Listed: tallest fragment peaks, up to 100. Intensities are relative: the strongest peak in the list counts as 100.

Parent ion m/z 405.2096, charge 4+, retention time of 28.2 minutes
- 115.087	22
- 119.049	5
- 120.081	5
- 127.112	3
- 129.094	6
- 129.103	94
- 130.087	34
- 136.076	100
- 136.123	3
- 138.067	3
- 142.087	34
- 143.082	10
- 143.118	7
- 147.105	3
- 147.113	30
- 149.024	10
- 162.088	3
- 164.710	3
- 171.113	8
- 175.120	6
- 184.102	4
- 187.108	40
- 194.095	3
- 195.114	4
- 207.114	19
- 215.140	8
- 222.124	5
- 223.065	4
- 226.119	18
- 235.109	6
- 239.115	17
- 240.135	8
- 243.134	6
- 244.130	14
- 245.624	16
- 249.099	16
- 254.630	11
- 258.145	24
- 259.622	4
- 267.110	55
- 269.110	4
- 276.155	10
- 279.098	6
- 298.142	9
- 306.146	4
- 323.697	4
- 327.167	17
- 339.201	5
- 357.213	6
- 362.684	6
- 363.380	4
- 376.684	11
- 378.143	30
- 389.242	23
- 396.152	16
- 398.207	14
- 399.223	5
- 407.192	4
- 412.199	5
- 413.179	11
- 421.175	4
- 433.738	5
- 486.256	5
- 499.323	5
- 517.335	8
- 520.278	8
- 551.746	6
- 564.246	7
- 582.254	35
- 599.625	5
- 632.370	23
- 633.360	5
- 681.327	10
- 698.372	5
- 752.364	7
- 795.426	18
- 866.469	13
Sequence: HEEK[Carboxymethyl]VAAYDKLEK (more likely than not)
Observed mass: 1616.809 Da
Fragment annotation: int. AA-CO = 115.087 | y1-H2O = 129.103 | y1-NH3 = 130.087 | imm. Y = 136.076 | int. AA = 143.082 | int. VA-CO = 143.118 | y1 = 147.113 | int. VA = 171.113 | int. AY-CO = 207.114 | int. LE-CO = 215.140 | int. AY = 235.109 | a2 = 239.115 | int. LE = 243.134 | int. DK = 244.130 | b2-H2O = 249.099 | y2-H2O = 258.145 | b2 = 267.110 | y2 = 276.155 | int. YD = 279.098 | int. AAY = 306.146 | int. K[Carboxymethyl]VA = 357.213 | b6(2+) = 376.684 | b3-H2O = 378.143 | y3 = 389.242 | b3 = 396.152 | int. YDK = 407.192 | b7(2+) = 412.199 | int. AAYD = 421.175 | y7(2+) = 433.738 | int. EK[Carboxymethyl]VA = 486.256 | y4-H2O = 499.323 | y4 = 517.335 | int. YDKL = 520.278 | b4-H2O = 564.246 | b4 = 582.254 | y5 = 632.370 | b5 = 681.327 | b6 = 752.364 | y6 = 795.426 | y7 = 866.469

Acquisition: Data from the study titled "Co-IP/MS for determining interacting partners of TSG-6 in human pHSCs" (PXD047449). In terms of species, the sample is from Homo sapiens. Sample conditions: material: primary hepatic stellate cells; treatment: vehicle (PBS); time: 1 h; extract: anti-His tag co-immunoprecipitation. The proteins were cleaved with trypsin. The peptide ions were fragmented by HCD; the mass spectrometer was Orbitrap Fusion.